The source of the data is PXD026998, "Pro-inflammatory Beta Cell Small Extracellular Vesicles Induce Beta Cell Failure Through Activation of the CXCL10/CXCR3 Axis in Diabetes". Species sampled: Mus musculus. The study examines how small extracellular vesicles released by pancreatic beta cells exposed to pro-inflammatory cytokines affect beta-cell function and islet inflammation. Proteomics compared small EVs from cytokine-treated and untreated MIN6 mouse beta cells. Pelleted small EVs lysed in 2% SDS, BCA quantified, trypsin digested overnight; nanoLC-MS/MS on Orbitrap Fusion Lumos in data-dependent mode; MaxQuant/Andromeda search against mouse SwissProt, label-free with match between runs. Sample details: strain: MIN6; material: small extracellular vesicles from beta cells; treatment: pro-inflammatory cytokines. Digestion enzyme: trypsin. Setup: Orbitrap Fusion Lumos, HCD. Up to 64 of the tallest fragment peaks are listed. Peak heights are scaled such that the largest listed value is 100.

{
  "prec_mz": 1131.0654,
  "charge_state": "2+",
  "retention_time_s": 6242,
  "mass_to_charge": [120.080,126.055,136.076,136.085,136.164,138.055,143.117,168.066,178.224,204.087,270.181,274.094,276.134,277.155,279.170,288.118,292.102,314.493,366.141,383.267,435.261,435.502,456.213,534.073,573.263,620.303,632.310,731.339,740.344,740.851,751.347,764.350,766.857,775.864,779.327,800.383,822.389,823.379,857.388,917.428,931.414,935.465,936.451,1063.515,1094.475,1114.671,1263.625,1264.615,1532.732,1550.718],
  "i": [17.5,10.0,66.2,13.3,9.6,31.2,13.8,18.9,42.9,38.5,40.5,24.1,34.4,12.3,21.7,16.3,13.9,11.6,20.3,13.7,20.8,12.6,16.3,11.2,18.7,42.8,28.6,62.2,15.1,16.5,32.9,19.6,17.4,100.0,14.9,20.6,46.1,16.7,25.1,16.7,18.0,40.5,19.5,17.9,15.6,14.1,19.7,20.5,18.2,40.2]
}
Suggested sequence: FQSSAVMALQEASEAYLVGLF
Estimated confidence: high
Competing matches: none close
Modifications: none | Molecular formula: C103H157N23O32S | Monoisotopic mass: 2260.1086 Da | Precursor error: +3.4 ppm | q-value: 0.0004 | Measured neutral mass: 2260.116 Da
Ion assignments: immonium F (120.080), immonium Y (136.076), internal LVG (270.181), b2 (276.134), y2 (279.170), internal EAS (288.118), internal LVGL (383.267), y4 (435.261), b6 (620.303), b7 (751.347), b8 (822.389), b9 (935.465), b10 (1063.515), b15 (1550.718)